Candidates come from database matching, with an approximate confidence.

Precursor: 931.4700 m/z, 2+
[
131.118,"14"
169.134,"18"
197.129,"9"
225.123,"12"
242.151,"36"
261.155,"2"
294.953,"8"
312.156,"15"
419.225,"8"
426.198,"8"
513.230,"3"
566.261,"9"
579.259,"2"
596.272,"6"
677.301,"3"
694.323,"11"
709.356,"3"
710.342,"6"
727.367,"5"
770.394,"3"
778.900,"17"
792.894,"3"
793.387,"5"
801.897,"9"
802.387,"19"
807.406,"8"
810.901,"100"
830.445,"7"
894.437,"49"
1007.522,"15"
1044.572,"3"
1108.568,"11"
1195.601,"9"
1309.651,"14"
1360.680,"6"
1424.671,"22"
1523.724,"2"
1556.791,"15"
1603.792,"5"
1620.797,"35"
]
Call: LQPVDNSTISLQM[+15.9949]GTNK [99%]
Mods: oxidation on M13 | Chemical formula: C77H132N22O29S | Precursor mass error: +0.2 ppm | Protein match: Calponin-3 (CNN3, Q15417) | Location: 235-251 | Observed mass: 1860.925 Da | Stretches of unproven order: L1-Q2, P3-V4, G14-T15, N16-K17
Assignments: 169.134 PV-CO internal; 197.129 PV internal; 225.123 b2-NH3; 242.151 b2; 261.155 y2; 312.156 PVD internal; 419.225 y4; 426.198 PVDN internal; 513.230 PVDNS internal; 566.261 y5; 677.301 y6-NH3; 694.323 y6; 778.900 y15-CH4SO^2+; 801.897 y15-H2O^2+; 802.387 y15-NH3^2+; 807.406 y7; 810.901 y15^2+; 830.445 y8-CH4SO; 894.437 y8; 1007.522 y9; 1044.572 y10-CH4SO; 1108.568 y10; 1195.601 y11; 1309.651 y12; 1360.680 y13-CH4SO; 1424.671 y13; 1556.791 y15-CH4SO; 1620.797 y15

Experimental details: Source species: Homo sapiens. Spectra were acquired by HCD fragmentation.